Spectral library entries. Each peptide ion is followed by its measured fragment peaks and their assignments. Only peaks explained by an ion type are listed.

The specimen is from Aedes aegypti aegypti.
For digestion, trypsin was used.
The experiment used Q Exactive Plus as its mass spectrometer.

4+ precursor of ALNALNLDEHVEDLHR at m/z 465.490
102.055(17%) imm E
110.072(53%) imm H
157.133(100%) a_2
158.092(29%) y_1-NH3
175.119(34%) y_1
185.128(28%) b_2
299.171(19%) b_3
425.260(17%) y_3
453.232(15%) y_7++
575.268(19%) y_9++
631.807(22%) y_10++
669.330(32%) y_5
688.829(30%) y_11++
768.399(24%) y_6
Est. probability: 99%